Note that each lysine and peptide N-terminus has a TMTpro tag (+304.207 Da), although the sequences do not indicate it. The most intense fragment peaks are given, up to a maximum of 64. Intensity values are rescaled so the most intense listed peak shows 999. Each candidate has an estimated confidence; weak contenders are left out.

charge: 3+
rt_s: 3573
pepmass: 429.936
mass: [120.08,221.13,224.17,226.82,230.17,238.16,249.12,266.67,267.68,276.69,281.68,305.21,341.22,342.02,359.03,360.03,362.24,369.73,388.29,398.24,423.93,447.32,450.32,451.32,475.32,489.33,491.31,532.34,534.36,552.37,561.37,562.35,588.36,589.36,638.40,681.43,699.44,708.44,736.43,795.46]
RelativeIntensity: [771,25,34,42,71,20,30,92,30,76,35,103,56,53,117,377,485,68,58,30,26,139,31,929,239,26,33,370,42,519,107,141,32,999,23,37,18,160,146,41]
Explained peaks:
ion	m/z
y1 +K	451.32
y2 +T	552.37
y2²⁺	276.69
y3 +F	699.44
b1 +G	362.24
b2 +I	475.32
b3 +G	532.34
b4 +G	589.36
b5 +F	736.43
y2-H2O	534.36
y2-H2O²⁺	267.68
y3-H2O	681.43
y3-H2O²⁺	341.22
y4-H2O²⁺	369.73
y5-H2O	795.46
y5-H2O²⁺	398.24
a2	447.32
a4	561.37
a5	708.44
parent-H2O³⁺	423.93
int. FT-CO	221.13
int. FT	249.12
Imm-F	120.08
tag ion	305.21
Leading candidate: GIGGFTK
Reliability: near certain
Matched intensity: 82%
Neutral mass: 1286.786 Da

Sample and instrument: Digestion of the proteins employed trypsin. MS instrument: Orbitrap Fusion Lumos.